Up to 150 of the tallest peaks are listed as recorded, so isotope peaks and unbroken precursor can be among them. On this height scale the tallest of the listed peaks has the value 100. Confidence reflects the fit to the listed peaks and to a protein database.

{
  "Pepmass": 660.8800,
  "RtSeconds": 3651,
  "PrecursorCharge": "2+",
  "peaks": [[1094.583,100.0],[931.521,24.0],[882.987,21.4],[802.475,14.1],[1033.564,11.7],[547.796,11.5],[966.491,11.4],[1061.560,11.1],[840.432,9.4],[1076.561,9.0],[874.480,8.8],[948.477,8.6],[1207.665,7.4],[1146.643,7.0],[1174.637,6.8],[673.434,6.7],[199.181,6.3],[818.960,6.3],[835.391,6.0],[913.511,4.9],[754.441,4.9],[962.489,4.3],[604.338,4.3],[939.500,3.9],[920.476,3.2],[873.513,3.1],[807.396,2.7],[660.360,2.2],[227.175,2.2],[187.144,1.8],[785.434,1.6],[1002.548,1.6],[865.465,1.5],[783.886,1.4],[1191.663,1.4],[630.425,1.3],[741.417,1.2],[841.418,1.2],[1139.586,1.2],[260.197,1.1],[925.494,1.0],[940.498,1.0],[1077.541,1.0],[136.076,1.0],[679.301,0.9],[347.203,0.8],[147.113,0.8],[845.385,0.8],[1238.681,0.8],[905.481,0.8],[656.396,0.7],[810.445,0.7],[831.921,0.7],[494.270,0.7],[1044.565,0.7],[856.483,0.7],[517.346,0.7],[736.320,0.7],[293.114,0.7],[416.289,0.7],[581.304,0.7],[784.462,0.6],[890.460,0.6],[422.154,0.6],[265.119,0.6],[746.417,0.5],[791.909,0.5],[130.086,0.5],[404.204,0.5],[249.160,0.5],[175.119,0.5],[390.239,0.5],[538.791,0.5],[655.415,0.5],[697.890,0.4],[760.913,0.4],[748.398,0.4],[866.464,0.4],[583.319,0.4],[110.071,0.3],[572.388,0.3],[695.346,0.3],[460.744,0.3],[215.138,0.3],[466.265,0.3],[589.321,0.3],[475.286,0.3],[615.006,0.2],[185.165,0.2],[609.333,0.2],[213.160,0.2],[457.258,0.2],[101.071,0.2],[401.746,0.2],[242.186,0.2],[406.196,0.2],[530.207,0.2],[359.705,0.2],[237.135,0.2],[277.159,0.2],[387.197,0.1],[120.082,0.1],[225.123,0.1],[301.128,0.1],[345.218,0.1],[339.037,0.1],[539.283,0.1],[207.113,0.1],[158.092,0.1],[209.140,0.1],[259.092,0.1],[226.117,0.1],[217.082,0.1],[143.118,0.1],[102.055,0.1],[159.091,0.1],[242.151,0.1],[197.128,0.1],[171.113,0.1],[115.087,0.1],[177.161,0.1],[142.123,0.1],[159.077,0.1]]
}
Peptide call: LIYEETRGVLK
Confidence: 0.99
PTMs: none
Explained intensity: 63%
Cleavages seen: 10 of 10
Residues the ladder does not order: none
Annotated peaks: y1 (147.113); y2 (260.197); y4 (416.289); y5 (572.388); y6 (673.434); y7 (802.475); y7++ (401.746); y8 (931.521); y8++ (466.265); y9 (1094.583); y9++ (547.796); y10 (1207.665); y10++ (604.338); b2 (227.175); b3 (390.239); b8 (962.489); b9 (1061.560); b10 (1174.637); y1-NH3 (130.086); y2-H2O (242.186); y7-H2O (784.462); y8-H2O (913.511); y8-H2O++ (457.258); y9-H2O++ (538.791); y9-NH3++ (539.283); a2 (199.181); a9 (1033.564); a10 (1146.643); internal-VL-CO (185.165); internal-VL (213.160); internal-EE (259.092); internal-YE-CO (265.119); internal-YE (293.114); internal-ETR (387.197); internal-IYE (406.196); internal-YEE (422.154); imm(E) (102.055); imm(Y) (136.076)

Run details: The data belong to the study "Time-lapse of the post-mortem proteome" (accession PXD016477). Origin (species): Mus musculus. Recorded for this sample: strain: CBB6F1; material: mandible (dentary); genotype: wild type; treatment: post-mortem at 21 °C; time: 24 h post-mortem. Proteins were digested with trypsin. Instrument = Q Exactive.